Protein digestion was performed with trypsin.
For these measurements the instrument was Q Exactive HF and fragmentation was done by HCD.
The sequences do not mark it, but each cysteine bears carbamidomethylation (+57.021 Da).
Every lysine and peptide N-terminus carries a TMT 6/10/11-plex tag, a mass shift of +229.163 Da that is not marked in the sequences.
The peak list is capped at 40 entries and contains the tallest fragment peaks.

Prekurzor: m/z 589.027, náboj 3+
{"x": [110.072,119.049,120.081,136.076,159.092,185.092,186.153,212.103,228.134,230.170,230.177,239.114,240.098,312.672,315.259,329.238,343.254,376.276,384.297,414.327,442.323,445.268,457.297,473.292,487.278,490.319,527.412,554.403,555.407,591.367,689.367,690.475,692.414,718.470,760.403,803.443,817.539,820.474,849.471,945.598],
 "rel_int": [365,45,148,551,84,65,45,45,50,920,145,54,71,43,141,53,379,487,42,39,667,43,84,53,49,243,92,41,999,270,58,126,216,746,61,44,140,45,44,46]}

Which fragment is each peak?
y1 +K at 376.276, y2 +N at 490.319, y3 +T at 591.367, y4 +T at 692.414, y5 +Q at 820.474, b1 +I at 343.254, b2 +V at 442.323, b3 +I at 555.407, b4 +Y at 718.470, b5 +V at 817.539, b6 +Q at 945.598, y2-NH3 at 473.292, y5-NH3 at 803.443, a1 at 315.259, a2 at 414.327, a3 at 527.412, a4 at 690.475, VQ internal at 228.134, imm(Y) at 136.076, intact tag at 230.170

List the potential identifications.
{"IVIYVQQTTNK": "very strong"}